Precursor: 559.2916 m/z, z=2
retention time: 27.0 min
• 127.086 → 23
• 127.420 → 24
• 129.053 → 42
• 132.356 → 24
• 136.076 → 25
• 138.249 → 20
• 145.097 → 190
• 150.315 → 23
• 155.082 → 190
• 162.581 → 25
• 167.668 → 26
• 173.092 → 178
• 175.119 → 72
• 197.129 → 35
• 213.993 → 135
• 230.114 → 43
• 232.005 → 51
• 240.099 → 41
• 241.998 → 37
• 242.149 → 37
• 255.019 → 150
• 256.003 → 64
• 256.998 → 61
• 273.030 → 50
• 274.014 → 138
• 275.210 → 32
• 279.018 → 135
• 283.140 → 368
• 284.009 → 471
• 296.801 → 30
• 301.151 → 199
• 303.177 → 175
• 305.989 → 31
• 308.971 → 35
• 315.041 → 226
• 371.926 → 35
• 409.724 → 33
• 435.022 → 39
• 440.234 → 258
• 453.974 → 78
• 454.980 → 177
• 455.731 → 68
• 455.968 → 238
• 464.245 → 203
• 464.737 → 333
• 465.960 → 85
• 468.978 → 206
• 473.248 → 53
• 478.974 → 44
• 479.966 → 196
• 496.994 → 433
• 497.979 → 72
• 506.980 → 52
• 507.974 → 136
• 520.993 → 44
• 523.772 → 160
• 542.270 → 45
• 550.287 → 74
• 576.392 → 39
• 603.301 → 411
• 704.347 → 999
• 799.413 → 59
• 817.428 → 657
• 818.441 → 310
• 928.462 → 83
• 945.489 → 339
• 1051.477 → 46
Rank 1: ATQLTYHQR
Confidence: 0.99
Alternative assignments: none
PTMs: none
Formula: C48H76N16O15
Calculated monoisotopic mass: 1116.5676 Da
Precursor mass error: +0.9 ppm
Bond coverage: 8 of 8
Measured neutral mass: 1116.569 Da
Assigned peaks:
y1	175.12
y2	303.18
y3	440.23
y4	603.30
y5	704.35
y6	817.43
y7	945.49
y7²⁺	473.25
y8²⁺	523.77
b2	173.09
b3	301.15
y6-H2O	799.41
y7-NH3	928.46
y7-H2O²⁺	464.25
y7-NH3²⁺	464.74
b2-H2O	155.08
b3-H2O	283.14
a2	145.10
precursor-H2O²⁺	550.29
int. TQ	230.11
int. QL	242.15
Imm-Y	136.08

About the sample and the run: The sample was taken from Homo sapiens. The digestion used trypsin. Fragmentation type: HCD.